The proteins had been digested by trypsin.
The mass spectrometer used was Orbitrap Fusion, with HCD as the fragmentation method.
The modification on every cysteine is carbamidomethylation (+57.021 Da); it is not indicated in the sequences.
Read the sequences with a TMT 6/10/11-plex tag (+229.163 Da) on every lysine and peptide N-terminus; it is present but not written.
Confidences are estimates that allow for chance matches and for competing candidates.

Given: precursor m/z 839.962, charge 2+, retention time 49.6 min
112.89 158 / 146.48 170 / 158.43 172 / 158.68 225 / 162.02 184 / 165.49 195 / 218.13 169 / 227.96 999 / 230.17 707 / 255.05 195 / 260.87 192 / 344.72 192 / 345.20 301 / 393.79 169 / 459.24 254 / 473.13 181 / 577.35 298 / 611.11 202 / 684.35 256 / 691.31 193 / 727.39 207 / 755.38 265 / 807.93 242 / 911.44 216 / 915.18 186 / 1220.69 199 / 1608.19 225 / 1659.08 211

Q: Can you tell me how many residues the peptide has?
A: The peptide has 11 residues.

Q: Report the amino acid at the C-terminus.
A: K = lysine.

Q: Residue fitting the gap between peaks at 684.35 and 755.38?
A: The spacing comes out at 71.03. That corresponds to alanine (A), residue mass 71.04.

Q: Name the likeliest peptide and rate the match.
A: {"DNPQAIAYSNK": "firm, 99%"}

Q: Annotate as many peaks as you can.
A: 230.17 [cleaved tag], 345.20 [b1], 577.35 [y3], 755.38 [b5], 684.35 [b4], 459.24 [b2], 727.39 [a5], 1220.69 [y9]

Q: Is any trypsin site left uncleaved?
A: Missed cleavages: none.

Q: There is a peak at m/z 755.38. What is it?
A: The ion b5 gives the peak at m/z 755.38; it corresponds to the first 5 residues (DNPQA), charge 1+.

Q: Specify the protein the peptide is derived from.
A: Protein gone early (goe, Q9XZ14), residues 651 to 661.